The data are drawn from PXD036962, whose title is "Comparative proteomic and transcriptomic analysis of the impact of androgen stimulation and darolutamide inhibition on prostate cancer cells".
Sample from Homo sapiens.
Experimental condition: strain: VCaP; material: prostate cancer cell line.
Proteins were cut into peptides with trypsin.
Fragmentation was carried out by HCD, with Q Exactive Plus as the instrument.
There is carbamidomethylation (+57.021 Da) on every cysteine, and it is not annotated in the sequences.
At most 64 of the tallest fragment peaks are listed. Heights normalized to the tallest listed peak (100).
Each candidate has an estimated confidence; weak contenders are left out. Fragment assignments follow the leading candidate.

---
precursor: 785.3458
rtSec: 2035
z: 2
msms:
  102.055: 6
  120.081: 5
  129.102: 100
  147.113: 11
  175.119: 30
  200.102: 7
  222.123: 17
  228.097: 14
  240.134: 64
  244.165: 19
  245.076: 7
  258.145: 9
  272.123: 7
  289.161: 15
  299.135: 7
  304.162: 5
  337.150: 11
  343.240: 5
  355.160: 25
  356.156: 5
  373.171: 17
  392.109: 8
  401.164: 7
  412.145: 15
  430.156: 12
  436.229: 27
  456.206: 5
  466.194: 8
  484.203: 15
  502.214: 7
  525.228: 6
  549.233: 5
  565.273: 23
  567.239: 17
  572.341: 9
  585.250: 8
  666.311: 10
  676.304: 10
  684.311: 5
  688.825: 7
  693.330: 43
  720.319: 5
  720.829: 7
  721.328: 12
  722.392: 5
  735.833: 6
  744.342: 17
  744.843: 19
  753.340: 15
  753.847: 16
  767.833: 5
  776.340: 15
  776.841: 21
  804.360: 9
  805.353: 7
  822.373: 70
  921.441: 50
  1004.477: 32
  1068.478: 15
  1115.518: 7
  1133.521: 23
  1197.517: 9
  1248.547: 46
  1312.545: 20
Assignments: 102.055 a1; 120.081 immonium F; 175.119 y1; 240.134 b2-H2O; 245.076 internal DE; 258.145 b2; 289.161 y2; 355.160 b3-H2O; 373.171 b3; 392.109 internal DEM(ox); 436.229 y3; 484.203 b4-H2O; 502.214 b4; 565.273 y4; 585.250 b5-CH4SO; 676.304 y5-NH3; 688.825 y11-CH4SO^2; 693.330 y5; 720.829 y11^2; 721.328 y11^2 iso1; 776.340 precursor-H2O^2; 776.841 precursor-H2O^2 iso1; 804.360 y6-H2O; 805.353 y6-NH3; 822.373 y6; 921.441 y7; 1004.477 y8-CH4SO; 1068.478 y8; 1133.521 y9-CH4SO; 1197.517 y9; 1248.547 y10-CH4SO; 1312.545 y10
Best candidate: EKDEM(ox)VEQEFNR, 0.99
PTMs: oxidation on M5
Formula: C64H100N18O26S
Calculated mass: 1568.6777 Da
Error: -0.4 ppm
Protein match: Lysine-specific histone demethylase 1A (KDM1A, O60341)
Position in protein: 373-384
Organism: Homo sapiens
Observed mass: 1568.677 Da
Residues whose order the peaks leave open: none